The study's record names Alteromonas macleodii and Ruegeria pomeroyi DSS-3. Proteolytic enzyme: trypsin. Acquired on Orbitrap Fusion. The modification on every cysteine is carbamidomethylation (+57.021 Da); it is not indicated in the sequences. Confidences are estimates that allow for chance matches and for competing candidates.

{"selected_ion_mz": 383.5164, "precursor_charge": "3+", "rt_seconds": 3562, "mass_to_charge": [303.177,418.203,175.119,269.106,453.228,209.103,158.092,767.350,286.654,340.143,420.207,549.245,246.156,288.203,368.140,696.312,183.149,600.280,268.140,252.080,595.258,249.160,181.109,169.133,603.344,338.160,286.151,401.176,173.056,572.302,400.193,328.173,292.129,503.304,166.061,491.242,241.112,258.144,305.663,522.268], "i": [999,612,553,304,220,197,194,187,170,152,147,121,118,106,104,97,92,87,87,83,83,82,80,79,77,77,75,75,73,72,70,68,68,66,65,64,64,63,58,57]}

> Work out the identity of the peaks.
[(175.119, "y1"), (246.156, "y2"), (303.177, "y3"), (418.203, "y4"), (549.245, "y5"), (696.312, "y6"), (767.350, "y7"), (453.228, "b4"), (158.092, "y1-NH3"), (286.151, "y3-NH3"), (400.193, "y4-H2O"), (401.176, "y4-NH3"), (340.143, "y6-NH3²⁺"), (173.056, "int DG"), (181.109, "int HA-CO"), (209.103, "int HA"), (241.112, "int MH-CO"), (269.106, "int MH")]

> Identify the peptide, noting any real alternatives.
LMHAFMDGAR
Conf.: very high

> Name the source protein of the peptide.
Bmp family protein (SPO2802, Q5LPP6, Ruegeria pomeroyi), residues 190 to 199.

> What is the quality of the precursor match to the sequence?
The mass error is +0.6 ppm, as the calculated m/z is 383.5162.